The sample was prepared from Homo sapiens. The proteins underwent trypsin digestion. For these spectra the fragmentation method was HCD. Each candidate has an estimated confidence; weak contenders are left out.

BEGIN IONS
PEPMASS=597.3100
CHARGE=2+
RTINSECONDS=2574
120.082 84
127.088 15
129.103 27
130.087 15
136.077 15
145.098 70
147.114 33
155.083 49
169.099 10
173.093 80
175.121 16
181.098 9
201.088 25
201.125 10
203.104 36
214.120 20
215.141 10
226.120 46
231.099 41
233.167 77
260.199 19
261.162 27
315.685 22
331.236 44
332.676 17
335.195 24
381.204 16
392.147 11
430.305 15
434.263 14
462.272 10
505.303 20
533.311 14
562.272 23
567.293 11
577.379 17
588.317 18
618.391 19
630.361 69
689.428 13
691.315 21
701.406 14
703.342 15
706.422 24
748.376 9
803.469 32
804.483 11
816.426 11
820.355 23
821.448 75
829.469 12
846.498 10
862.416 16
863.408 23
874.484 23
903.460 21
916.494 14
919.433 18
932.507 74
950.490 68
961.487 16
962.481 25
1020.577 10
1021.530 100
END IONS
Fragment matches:
mz,ion
147.11,y1 +K
260.20,y2 +L
331.24,y3 +A
430.31,y4 +V
577.38,y5 +F
706.42,y6 +E
821.45,y7 +N[+0.9840]
950.49,y8 +E
1021.53,y9 +A
173.09,b2 +AT
129.10,y1-18
130.09,y1-17
155.08,b2-18
226.12,b3-18
145.10,a2
201.09,internal-AE
392.15,internal-N[+0.9840]EF
120.08,imm F
Possible peptides:
1) ATAEN[+0.9840]EFVALK | 99%
Calculated mass: 1192.5976 Da
Error: +6.6 ppm
Backbone bonds with an ion: 9 of 10
Measured neutral mass: 1192.605 Da
Residues whose order the peaks leave open: A1-T2